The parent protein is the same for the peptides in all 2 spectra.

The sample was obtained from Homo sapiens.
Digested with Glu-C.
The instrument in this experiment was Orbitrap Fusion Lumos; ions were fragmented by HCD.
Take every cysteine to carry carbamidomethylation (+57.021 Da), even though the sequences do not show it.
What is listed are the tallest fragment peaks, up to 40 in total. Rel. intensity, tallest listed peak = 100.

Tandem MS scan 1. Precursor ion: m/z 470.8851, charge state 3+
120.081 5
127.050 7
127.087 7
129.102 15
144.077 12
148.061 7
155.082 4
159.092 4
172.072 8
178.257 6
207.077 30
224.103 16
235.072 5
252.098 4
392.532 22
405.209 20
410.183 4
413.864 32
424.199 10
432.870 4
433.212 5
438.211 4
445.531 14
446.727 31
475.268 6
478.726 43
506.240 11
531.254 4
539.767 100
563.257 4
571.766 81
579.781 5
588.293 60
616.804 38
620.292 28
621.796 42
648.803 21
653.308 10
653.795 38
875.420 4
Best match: NGPWM(ox)RFMRAE
How sure: 99%
Fragment ions:
120.081 → imm F
144.077 → a2
148.061 → y1
159.092 → imm W
172.072 → b2
252.098 → b3-NH3
405.209 → y6++
413.864 → y9+++
432.870 → y10+++
446.727 → y7-CH4SO++
478.726 → y7++
506.240 → y4
539.767 → y8-CH4SO++
563.257 → y8-NH3++
571.766 → y8++
588.293 → y9-CH4SO++
616.804 → y10-CH4SO++
620.292 → y9++
648.803 → y10++
653.308 → y5

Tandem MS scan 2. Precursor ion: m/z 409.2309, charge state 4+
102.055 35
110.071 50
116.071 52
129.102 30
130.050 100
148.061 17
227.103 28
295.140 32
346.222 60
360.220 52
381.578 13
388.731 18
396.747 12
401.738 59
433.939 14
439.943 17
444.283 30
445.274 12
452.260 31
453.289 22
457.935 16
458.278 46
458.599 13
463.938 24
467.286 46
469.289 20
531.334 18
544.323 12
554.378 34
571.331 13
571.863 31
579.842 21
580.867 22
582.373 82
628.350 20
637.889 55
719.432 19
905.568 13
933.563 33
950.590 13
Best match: AARLGIHTIKVNDPE
How sure: 99%
Fragment ions:
102.055 → imm E
110.071 → imm H
130.050 → y1-H2O
148.061 → y1
227.103 → y2-H2O
360.220 → b7++
401.738 → b8-H2O++
452.260 → b5-NH3
458.278 → b9-H2O++
463.938 → b13+++
467.286 → b9++
469.289 → b5
531.334 → b10++
554.378 → a6
571.863 → b11-H2O++
580.867 → b11++
582.373 → b6
637.889 → b12++
719.432 → b7
905.568 → a9
933.563 → b9

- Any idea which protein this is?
  Acyl-CoA dehydrogenase family member 10 (ACAD10, Q6JQN1).

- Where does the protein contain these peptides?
  NGPWMRFMRAE (85-95), AARLGIHTIKVNDPE (221-235).

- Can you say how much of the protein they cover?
  The coverage comes to 26 of 1059 residues, or 2%.